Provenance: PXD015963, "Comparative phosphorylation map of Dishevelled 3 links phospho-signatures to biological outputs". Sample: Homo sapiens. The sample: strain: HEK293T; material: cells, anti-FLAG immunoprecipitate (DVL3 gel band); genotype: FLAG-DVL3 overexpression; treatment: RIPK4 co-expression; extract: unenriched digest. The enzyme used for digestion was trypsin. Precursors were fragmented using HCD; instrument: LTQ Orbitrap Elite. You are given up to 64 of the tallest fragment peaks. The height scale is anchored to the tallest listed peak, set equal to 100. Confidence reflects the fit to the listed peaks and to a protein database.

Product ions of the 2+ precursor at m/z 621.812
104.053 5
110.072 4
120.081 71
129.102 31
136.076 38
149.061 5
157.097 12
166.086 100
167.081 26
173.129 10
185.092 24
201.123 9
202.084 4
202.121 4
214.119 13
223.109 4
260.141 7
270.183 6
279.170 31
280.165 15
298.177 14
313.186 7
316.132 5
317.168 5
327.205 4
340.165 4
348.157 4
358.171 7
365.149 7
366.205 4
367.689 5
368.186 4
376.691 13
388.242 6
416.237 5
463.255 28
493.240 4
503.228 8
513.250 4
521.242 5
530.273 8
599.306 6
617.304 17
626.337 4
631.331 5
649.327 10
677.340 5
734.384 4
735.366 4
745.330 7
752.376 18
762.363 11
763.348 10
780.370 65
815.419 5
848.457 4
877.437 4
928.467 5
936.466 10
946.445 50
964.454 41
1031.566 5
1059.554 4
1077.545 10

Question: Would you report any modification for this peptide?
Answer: No.

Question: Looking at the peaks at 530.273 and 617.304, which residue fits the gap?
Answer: Gap of 87.031 observed, consistent with residue mass 87.032 for serine (S).

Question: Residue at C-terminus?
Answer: F = phenylalanine.

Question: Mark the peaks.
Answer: [(166.086, "y(1)"), (279.170, "y(2)"), (366.205, "y(3)"), (463.255, "y(4)"), (260.141, "b(2)"), (317.168, "b(3)"), (416.237, "b(4)"), (530.273, "b(5)"), (617.304, "b(6)"), (780.370, "b(7)"), (877.437, "b(8)"), (964.454, "b(9)"), (1077.545, "b(10)"), (513.250, "b(5)-NH3"), (599.306, "b(6)-H2O"), (762.363, "b(7)-H2O"), (763.348, "b(7)-NH3"), (946.445, "b(9)-H2O"), (752.376, "a(7)"), (936.466, "a(9)"), (129.102, "internal GV-CO"), (157.097, "internal GV"), (167.081, "internal PS-H2O"), (173.129, "internal SL-CO"), (185.092, "internal PS"), (201.123, "internal SL"), (202.084, "internal NS"), (214.119, "internal VN"), (280.165, "internal PSL-H2O"), (298.177, "internal PSL"), (348.157, "internal SYP"), (358.171, "internal GVNS"), (104.053, "imm M"), (120.081, "imm F"), (136.076, "imm Y")]

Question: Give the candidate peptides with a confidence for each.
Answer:
- MKGVNSYPSLF (prob. 0.99)